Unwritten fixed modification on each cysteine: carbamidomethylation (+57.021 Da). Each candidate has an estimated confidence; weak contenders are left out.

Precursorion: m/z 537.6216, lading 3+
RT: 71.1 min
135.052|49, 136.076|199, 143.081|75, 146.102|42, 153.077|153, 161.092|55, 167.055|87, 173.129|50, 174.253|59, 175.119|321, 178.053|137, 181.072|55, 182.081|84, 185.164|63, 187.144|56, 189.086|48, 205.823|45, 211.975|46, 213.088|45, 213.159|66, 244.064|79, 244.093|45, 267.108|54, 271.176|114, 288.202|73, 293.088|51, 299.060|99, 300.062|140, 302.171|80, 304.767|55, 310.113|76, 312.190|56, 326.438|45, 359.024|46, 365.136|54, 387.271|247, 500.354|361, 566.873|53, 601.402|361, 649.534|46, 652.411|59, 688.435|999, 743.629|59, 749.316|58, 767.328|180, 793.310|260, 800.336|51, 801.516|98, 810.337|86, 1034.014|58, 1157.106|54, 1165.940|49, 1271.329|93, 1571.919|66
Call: [Carbamyl]-HEKEDGAISTIVLR
Certainty: 85%
PTMs: carbamylation on the N-terminus; Theoretical neutral mass: 1609.8424 Da; Precursor mass error: +0.4 ppm; Intensity explained: 59%; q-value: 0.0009
Labelled peaks: 153.077 is a1, 161.092 is int(ST-28), 175.119 is y1, 181.072 is b1, 185.164 is int(IV-28), 189.086 is int(ST), 213.159 is int(IV), 244.093 is int(DGA), 271.176 is y2-17, 288.202 is y2, 302.171 is int(IST), 310.113 is b2, 387.271 is y3, 500.354 is y4, 601.402 is y5, 688.435 is y6, 793.310 is b7-17, 801.516 is y7, 810.337 is b7

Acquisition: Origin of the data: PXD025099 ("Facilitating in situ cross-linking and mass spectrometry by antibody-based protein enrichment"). Taxon: Homo sapiens. The proteins underwent trypsin digestion. Data were collected with HCD fragmentation on Q Exactive HF.